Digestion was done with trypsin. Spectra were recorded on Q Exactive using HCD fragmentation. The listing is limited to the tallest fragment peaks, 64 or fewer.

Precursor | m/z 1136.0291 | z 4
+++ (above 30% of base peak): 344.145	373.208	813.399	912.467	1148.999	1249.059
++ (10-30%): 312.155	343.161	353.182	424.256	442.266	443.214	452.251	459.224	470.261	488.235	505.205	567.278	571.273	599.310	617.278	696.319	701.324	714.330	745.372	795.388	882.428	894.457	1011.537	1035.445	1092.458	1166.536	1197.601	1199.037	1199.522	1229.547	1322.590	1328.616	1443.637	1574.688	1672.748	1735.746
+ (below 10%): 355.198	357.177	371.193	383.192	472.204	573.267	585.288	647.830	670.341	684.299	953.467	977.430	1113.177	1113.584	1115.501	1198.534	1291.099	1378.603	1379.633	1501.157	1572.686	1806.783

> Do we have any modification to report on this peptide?
Yes, it carries oxidation on M31.

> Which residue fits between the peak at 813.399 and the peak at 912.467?
The spacing comes out at 99.068. That corresponds to valine (V), residue mass 99.068.

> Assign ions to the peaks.
373.21: y3, 912.47: b9, 813.40: b8, 1249.06: y21^2, 1149.00: y19^2, 344.15: internal VDE, 459.22: internal DPVF, 1322.59: y22^2, 714.33: b7, 452.25: b5-H2O, 1197.60: b12, 1199.04: y20^2 iso1, 745.37: y6, 1443.64: y12, 443.21: internal VDEV, 1092.46: y18^2, 701.32: internal PVFDNQ, 1011.54: b10, 353.18: b4-H2O, 795.39: b8-H2O, 505.21: internal FDNQ, 1574.69: y26^2, 442.27: a5, 696.32: b7-H2O, 882.43: y7, 470.26: b5, 1672.75: y28^2, 312.16: internal DPV, 488.24: y4, 1735.75: y14, 1328.62: y11, 343.16: internal AGVD, 617.28: y5, 567.28: b6-H2O, 1166.54: y20-CH4SO^2, 894.46: b9-H2O, 1229.55: y10, 371.19: b4, 1501.16: y25^2, 1572.69: y13, 1198.53: y20^2, 1806.78: y15, 977.43: y16^2, 355.20: y3-H2O, 1115.50: y28^3, 585.29: b6, 953.47: y8, 573.27: internal PVFDN, 383.19: internal VADP

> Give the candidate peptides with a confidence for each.
ELAGVDEVVVADPVFDNQFTVIDDFAYEDVM(+15.99)EAHKEDPEK (confident, 99%)

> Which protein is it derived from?
5,10-methenyltetrahydromethanopterin hydrogenase (hmd, A0A842YRF6, Methanothermobacter thermautotrophicus), residues 52 to 91.